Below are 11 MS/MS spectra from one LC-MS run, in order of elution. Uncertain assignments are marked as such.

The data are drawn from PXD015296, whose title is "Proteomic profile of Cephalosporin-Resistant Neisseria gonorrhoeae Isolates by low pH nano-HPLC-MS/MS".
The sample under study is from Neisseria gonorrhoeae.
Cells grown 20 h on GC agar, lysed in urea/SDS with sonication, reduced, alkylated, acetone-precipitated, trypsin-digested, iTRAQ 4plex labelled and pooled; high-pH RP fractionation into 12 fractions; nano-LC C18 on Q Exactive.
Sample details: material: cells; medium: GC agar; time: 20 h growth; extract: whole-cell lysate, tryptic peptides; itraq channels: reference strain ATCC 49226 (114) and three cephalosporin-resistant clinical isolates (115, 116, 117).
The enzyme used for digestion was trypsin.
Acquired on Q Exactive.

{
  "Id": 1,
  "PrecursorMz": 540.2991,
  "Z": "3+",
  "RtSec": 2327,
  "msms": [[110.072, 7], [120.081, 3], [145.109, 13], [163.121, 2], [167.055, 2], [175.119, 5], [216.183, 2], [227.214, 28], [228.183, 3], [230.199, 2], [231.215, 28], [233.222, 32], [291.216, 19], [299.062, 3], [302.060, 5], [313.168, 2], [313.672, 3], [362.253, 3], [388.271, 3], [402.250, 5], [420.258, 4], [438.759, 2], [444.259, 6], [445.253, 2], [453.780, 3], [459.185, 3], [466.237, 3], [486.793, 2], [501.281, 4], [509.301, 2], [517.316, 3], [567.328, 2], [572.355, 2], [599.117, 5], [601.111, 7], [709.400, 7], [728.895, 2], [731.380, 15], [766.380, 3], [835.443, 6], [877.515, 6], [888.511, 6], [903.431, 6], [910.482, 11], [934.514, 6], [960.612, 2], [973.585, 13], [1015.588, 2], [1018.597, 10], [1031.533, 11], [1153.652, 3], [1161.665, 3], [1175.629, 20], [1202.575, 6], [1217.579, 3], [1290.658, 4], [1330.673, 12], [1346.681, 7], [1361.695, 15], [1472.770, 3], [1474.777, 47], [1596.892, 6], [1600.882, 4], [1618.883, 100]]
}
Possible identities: {"(+144.10)-LADK(+144.10)GDAAFEK(+144.10) and a sodium ion in place of a proton (+21.982 Da), position not fixed by the fragments": "90%"}
Precursor neutral mass: 1617.875 Da
Marked peaks: 120.081 (imm. F) | 145.109 (tag ion) | 230.199 (a1) | 291.216 (y1) | 402.250 (y2-H2O) | 420.258 (y2) | 444.259 (b3) | 567.328 (y3) | 709.400 (y5) | 903.431 (y7) | 910.482 (b6) | 1175.629 (y8) | 1290.658 (y9) | 1361.695 (y10) | 1618.883 (prec)

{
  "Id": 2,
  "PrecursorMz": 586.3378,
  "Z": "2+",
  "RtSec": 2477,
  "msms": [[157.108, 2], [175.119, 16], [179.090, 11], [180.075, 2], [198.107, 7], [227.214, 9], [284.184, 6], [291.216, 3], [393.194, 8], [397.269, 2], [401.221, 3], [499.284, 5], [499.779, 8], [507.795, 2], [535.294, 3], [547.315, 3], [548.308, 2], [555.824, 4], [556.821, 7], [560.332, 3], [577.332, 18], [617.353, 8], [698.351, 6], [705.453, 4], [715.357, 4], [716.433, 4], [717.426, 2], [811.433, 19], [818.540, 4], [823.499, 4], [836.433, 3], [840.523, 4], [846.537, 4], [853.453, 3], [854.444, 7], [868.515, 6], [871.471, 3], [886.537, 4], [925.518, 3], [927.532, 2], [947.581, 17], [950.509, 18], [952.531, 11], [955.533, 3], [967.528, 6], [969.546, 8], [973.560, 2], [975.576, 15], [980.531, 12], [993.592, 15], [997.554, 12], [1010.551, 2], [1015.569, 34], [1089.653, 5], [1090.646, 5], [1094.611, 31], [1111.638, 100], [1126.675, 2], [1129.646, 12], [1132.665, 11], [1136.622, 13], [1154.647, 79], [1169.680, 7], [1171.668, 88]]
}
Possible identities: {"(+144.10)-RIYGVLER, carrying a sodium ion in place of a proton (+21.982 Da) at an undetermined site": "40%"}
Precursor neutral mass: 1170.661 Da
Marked peaks: 157.108 (y1-H2O) | 175.119 (y1) | 397.269 (b2-NH3) | 499.284 (b7(2+)) | 560.332 (b3-NH3) | 577.332 (prec-H2O(2+)) | 617.353 (b4-NH3) | 716.433 (b5-NH3) | 818.540 (a6) | 846.537 (b6) | 853.453 (y7-H2O) | 854.444 (y7-NH3) | 871.471 (y7) | 980.531 (b7-NH3) | 997.554 (b7) | 1171.668 (prec)

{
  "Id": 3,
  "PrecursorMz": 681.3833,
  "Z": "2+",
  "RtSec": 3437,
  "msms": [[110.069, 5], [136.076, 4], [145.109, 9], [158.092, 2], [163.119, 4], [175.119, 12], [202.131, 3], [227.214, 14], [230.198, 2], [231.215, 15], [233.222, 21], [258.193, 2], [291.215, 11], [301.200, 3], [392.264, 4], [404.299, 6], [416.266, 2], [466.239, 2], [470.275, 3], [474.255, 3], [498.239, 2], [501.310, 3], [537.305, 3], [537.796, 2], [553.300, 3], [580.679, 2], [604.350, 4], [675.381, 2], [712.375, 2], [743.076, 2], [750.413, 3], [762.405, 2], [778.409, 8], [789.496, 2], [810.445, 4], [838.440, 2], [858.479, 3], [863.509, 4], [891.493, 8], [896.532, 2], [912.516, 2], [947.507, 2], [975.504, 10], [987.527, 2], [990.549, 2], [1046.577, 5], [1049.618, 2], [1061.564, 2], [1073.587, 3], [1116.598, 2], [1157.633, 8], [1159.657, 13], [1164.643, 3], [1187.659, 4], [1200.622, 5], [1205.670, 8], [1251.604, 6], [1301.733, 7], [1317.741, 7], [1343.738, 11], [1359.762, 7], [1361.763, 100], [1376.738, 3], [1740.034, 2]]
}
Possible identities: {"(+144.10)-GIESTALHVLR and a sodium ion in place of a proton (+21.982 Da), position not fixed by the fragments": "40%"}
Precursor neutral mass: 1360.752 Da
Marked peaks: 110.069 (imm. H) | 145.109 (tag ion) | 158.092 (y1-NH3) | 175.119 (y1) | 202.131 (b1) | 466.239 (b3) | 810.445 (a7) | 838.440 (b7) | 896.532 (y8) | 947.507 (a8) | 975.504 (b8) | 1159.657 (a10) | 1187.659 (b10) | 1361.763 (prec)

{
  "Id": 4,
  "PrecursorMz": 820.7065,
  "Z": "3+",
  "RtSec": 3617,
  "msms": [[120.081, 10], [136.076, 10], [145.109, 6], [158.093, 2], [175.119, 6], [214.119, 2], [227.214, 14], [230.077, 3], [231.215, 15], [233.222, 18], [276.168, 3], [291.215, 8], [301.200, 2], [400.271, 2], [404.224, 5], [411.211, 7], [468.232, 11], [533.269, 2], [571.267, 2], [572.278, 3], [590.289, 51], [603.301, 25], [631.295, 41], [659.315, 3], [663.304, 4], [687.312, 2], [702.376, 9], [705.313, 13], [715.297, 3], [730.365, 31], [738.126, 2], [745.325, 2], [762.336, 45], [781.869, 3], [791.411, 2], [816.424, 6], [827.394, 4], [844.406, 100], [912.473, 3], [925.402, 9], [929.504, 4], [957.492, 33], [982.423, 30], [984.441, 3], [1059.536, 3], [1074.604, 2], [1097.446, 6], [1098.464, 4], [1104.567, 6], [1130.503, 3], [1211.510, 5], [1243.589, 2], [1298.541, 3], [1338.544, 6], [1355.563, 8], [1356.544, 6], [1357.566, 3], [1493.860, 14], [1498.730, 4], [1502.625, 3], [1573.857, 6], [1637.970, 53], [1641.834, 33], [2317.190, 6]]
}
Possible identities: {"(+144.10)-EHGYVNLFGSNDGYGN(+0.98)GEQTR with an M+1 precursor": "90%"}
Modified residues: an iTRAQ 4-plex tag on the N-terminus and deamidation on N16 | Bond coverage: 17 of 20 | Precursor neutral mass: 2459.098 Da (M+1 peak) | Residues whose order the peaks leave open: E1-H2, G9-N11
Marked peaks: 120.081 (imm. F) | 136.076 (imm. Y) | 145.109 (tag ion) | 158.093 (y1-NH3) | 175.119 (y1) | 214.119 (internal VN) | 230.077 (internal ND) | 276.168 (y2) | 404.224 (y3) | 411.211 (b2) | 468.232 (b3) | 533.269 (y4) | 572.278 (y5-H2O) | 590.289 (y5) | 603.301 (a4) | 631.295 (b4) | 687.312 (y6-H2O) | 705.313 (y6) | 730.365 (b5) | 762.336 (y7) | 844.406 (b6) | 925.402 (y8) | 957.492 (b7) | 982.423 (y9) | 1097.446 (y10) | 1104.567 (b8) | 1502.625 (y14)

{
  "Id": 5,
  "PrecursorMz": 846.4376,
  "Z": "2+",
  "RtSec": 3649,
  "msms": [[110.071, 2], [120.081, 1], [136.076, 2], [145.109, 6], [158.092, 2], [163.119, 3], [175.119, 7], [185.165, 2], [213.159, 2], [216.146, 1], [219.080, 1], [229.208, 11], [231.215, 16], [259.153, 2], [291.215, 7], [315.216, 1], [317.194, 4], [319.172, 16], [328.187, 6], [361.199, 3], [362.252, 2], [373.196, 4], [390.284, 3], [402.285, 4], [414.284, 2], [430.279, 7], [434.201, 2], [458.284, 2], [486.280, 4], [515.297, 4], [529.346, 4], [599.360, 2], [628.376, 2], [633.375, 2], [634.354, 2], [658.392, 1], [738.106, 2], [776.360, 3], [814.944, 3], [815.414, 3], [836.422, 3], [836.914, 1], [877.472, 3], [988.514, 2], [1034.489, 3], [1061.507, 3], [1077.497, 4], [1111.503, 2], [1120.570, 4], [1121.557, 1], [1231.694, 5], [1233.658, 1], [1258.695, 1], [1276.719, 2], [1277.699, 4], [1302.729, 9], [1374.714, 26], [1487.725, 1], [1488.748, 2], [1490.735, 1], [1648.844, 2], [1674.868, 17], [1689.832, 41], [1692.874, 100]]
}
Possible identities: {"LVDMIDQSGVDEVK(+144.10)": "90%"}
Modified residues: an iTRAQ 4-plex tag on K14 | Bond coverage: 8 of 13 | Species: Neisseria gonorrhoeae | Precursor neutral mass: 1690.861 Da | Residues whose order the peaks leave open: L1-V2, D6-Q7, S8-V10, D11-E12
Marked peaks: 145.109 (tag ion) | 185.165 (a2) | 213.159 (b2) | 291.215 (y1) | 328.187 (b3) | 390.284 (y2) | 634.354 (y4) | 877.472 (y7) | 988.514 (y8-NH3) | 1120.570 (y9) | 1233.658 (y10)

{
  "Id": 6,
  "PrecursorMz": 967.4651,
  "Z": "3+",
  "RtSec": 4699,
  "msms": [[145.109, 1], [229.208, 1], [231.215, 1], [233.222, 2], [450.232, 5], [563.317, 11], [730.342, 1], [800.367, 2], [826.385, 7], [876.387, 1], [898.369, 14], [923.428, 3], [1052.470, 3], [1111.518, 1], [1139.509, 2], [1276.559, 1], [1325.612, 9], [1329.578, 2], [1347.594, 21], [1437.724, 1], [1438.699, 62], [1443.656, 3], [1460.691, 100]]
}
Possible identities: {"(+144.10)-IAIMSDGQLQQVGTPSDVYDYPN(+0.98)SR with an M+1 precursor": "15%", "(+144.10)-IAIMSDGQLQ(+0.98)QVGTPSDVYDYPNSR with an M+1 precursor": "15%", "(+144.10)-IAIMSDGQLQQ(+0.98)VGTPSDVYDYPNSR with an M+1 precursor": "10%", "(+144.10)-IAIMSDGQ(+0.98)LQQVGTPSDVYDYPNSR with an M+1 precursor": "10%"}
Precursor neutral mass: 2899.373 Da (M+1 peak)
Marked peaks for the leading candidate: 145.109 (tag ion) | 898.369 (y7-NH3) | 1111.518 (y20-H2O(2+))

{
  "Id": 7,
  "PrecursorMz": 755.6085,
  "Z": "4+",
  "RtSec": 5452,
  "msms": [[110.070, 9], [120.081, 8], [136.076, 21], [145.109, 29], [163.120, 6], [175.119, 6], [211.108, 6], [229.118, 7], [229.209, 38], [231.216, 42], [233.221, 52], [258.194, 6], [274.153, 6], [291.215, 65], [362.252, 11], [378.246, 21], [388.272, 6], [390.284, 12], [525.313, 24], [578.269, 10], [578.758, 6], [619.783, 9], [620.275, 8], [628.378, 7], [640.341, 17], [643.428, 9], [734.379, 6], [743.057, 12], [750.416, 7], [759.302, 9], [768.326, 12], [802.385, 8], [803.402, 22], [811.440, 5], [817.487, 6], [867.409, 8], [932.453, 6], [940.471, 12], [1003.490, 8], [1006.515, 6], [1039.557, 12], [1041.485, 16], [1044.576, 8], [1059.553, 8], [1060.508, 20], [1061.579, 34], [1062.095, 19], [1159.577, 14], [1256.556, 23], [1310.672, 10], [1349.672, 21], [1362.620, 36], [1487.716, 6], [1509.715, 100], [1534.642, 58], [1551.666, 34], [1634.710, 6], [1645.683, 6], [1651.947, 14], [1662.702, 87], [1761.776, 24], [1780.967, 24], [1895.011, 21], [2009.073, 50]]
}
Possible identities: {"(+144.10)-GTVNSADHDNTYDQVVVGAEYDFSK(+144.10)": "45%", "(+144.10)-GTVDSANHDNTYDQVVVGAEYDFSK(+144.10)": "40%"}
The evidence is split between these peptides.
Precursor neutral mass: 3018.405 Da
Marked peaks for the leading candidate: 110.070 (imm. H) | 120.081 (imm. F) | 136.076 (imm. Y) | 145.109 (tag ion) | 291.215 (y1) | 378.246 (y2) | 525.313 (y3) | 578.269 (b10(2+)) | 619.783 (b11-H2O(2+)) | 620.275 (b11-NH3(2+)) | 640.341 (y4) | 734.379 (y12-H2O(2+)) | 759.302 (b13-NH3(2+)) | 803.402 (y5) | 932.453 (y6) | 1003.490 (y7) | 1041.485 (b9) | 1060.508 (y8) | 1159.577 (y9) | 1256.556 (b11) | 1534.642 (b13) | 1634.710 (a14) | 1645.683 (b14-NH3) | 1662.702 (b14) | 1761.776 (b15)

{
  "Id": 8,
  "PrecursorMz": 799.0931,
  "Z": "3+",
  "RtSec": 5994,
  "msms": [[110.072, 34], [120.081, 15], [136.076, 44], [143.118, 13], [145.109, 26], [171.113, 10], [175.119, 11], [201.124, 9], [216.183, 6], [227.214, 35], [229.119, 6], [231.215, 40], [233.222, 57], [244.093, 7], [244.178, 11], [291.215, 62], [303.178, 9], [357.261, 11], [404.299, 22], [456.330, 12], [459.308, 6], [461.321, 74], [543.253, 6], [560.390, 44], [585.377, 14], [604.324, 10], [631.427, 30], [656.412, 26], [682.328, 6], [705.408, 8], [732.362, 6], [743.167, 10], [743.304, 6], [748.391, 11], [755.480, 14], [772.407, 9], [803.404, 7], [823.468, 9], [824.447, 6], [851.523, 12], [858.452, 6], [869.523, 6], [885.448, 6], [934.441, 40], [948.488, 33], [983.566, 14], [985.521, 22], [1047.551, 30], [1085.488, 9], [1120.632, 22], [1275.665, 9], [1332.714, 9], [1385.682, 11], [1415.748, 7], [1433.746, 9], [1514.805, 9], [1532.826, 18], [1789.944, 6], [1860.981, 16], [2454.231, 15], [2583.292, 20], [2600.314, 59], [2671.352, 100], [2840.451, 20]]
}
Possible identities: {"(+144.10)-GTPGFSGADLANLVNEAALFAGR with an M+3 precursor": "55%", "(+144.10)-GTPGFSGADLAN(+0.98)LVNEAALFAGR with an M+2 precursor": "10%"}
A deamidated peptide is hard to tell from a heavier isotope of the unmodified one.
Precursor neutral mass: 2394.257 Da (M+3 peak)
Marked peaks for the leading candidate: 120.081 (imm. F) | 145.109 (tag ion) | 175.119 (y1) | 303.178 (b2) | 604.324 (b5) | 705.408 (y7) | 934.441 (b9) | 948.488 (y9) | 1047.551 (y10)

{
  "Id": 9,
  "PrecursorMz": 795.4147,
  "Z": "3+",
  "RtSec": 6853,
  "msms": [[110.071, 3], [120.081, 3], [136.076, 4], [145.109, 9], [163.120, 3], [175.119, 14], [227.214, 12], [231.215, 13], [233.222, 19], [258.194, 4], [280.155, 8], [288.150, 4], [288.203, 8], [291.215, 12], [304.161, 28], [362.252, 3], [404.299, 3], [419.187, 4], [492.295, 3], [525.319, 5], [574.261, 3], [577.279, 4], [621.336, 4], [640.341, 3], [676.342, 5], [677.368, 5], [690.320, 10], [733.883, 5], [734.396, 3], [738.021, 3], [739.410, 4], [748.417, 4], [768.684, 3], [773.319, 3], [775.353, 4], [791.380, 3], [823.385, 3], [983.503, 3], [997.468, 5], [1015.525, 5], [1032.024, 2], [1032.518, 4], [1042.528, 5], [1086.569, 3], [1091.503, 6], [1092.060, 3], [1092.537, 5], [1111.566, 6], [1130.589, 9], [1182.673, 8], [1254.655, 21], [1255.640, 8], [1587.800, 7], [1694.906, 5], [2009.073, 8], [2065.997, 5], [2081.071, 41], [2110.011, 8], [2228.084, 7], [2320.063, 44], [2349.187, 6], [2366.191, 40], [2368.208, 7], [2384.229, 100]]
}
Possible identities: {"(+144.10)-IYAELLAAGADVLLDDRDER and a sodium ion in place of a proton (+21.982 Da), position not fixed by the fragments": "40%"}
Precursor neutral mass: 2383.222 Da
Marked peaks: 136.076 (imm. Y) | 145.109 (tag ion) | 175.119 (y1) | 258.194 (b1) | 288.150 (y4(2+)) | 304.161 (y2) | 419.187 (y3) | 492.295 (b3) | 621.336 (b4) | 690.320 (y5) | 1032.024 (b18-H2O(2+)) | 1032.518 (b18-NH3(2+)) | 1130.589 (y9) | 1254.655 (b11) | 1694.906 (b15) | 2081.071 (b18) | 2110.011 (y19-NH3) | 2384.229 (prec)

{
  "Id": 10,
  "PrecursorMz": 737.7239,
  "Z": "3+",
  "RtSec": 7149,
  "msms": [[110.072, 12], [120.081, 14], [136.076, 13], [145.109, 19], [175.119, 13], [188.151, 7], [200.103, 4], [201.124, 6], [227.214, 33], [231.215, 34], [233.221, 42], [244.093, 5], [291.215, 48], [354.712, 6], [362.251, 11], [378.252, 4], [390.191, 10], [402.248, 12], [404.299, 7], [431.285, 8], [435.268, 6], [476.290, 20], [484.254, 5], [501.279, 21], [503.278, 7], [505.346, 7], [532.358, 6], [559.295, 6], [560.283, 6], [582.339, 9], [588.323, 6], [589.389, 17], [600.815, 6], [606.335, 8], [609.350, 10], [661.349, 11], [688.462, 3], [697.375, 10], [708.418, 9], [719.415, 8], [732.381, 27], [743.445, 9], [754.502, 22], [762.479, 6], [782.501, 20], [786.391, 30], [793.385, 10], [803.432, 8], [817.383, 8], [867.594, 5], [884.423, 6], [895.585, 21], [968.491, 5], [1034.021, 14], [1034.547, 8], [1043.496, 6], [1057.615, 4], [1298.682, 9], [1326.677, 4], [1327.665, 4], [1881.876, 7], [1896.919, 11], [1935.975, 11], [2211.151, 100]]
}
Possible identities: {"(+144.10)-AVGEYEVEVALHTDAVAK(+144.10) plus a sodium ion in place of a proton (+21.982 Da), site not determined": "90%"}
Precursor neutral mass: 2210.150 Da
Marked peaks: 110.072 (imm. H) | 136.076 (imm. Y) | 145.109 (tag ion) | 188.151 (a1) | 291.215 (y1) | 362.251 (y2) | 501.279 (b4) | 532.358 (y4) | 793.385 (b6) | 1326.677 (b11) | 1896.919 (y16) | 2211.151 (prec)

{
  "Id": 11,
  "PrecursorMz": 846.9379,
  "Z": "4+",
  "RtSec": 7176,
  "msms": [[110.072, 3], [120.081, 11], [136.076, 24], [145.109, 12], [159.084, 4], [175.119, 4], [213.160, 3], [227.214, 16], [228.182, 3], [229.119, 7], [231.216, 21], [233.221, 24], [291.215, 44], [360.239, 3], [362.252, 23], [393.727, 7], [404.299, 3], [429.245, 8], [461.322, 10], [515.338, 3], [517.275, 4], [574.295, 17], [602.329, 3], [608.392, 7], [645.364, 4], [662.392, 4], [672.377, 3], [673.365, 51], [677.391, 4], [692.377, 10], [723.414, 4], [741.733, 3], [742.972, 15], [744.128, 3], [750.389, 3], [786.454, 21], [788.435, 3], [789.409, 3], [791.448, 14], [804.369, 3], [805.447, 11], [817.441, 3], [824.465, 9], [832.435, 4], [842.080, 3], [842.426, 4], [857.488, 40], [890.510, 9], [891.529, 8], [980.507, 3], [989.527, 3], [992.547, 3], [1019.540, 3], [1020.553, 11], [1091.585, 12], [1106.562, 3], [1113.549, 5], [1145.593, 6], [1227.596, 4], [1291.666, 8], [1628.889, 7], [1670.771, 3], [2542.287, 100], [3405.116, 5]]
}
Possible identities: {"(+144.10)-TAAEGVLAYAIN(+0.98)GNVGALVEVNC(+57.02)ETDFVAK(+144.10)": "65%", "(+144.10)-TAAEGVLAYAINGN(+0.98)VGALVEVNC(+57.02)ETDFVAK(+144.10)": "10%", "(+144.10)-TAAEGVLAYAINGNVGALVEVNC(+57.02)ETDFVAK(+144.10) with an M+1 precursor": "10%"}
A deamidated peptide is hard to tell from a heavier isotope of the unmodified one.
Species: Neisseria gonorrhoeae | Precursor neutral mass: 3383.722 Da
Marked peaks for the leading candidate: 120.081 (imm. F) | 136.076 (imm. Y) | 145.109 (tag ion) | 213.160 (internal VL) | 229.119 (internal IN(+0.98)) | 291.215 (y1) | 360.239 (a3) | 362.252 (y2) | 461.322 (y3) | 517.275 (b4) | 574.295 (b5) | 608.392 (y4) | 673.365 (b6) | 723.414 (y5) | 786.454 (b7) | 824.465 (y6) | 842.426 (prec-H2O(4+)) | 857.488 (b8) | 1020.553 (b9) | 1091.585 (b10) | 1113.549 (y8) | 1227.596 (y9)